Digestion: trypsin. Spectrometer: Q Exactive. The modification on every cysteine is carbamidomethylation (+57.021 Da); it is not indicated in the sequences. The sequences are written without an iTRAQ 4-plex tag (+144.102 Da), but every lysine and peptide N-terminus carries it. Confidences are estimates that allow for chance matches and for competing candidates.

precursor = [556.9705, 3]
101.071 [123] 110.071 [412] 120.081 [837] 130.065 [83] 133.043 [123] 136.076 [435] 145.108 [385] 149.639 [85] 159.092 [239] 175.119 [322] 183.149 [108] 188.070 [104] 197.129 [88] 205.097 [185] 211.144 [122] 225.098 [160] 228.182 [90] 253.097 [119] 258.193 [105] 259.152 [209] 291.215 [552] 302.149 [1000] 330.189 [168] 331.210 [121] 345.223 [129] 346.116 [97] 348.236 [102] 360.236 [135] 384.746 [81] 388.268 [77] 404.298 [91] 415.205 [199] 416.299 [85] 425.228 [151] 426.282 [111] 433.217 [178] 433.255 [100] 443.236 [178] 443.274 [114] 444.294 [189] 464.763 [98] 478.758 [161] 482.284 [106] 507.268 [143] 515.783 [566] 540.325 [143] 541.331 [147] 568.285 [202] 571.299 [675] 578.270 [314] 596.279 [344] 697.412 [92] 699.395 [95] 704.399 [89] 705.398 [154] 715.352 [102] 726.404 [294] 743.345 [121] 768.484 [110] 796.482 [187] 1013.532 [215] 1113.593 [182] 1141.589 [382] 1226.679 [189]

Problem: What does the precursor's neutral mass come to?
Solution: First m/z − 1.00728, then × 3: 1667.890 Da.

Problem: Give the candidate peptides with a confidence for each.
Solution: {"REPIGVCGQIIPW": 0.99}

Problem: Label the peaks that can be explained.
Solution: 205.097: y1; 302.149: y2; 697.412: b5; 796.482: b6; 478.758: b7 2+; 1013.532: b8; 507.268: b8 2+; 1141.589: b9; 571.299: b9 2+; 768.484: a6; 1113.593: a9; 346.116: internal-CGQ; 101.071: imm Q; 133.043: imm C(cam); 159.092: imm W; 145.108: intact tag

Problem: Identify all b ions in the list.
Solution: b5, b6, b7, b8 and b9.

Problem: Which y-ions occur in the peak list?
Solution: y1 and y2.

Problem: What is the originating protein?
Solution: Aldehyde dehydrogenase 1A1 (Aldh1a1, P24549), residues 157 to 169; number of other genes with the same peptide: 1.

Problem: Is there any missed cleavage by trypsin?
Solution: 1 (after R1).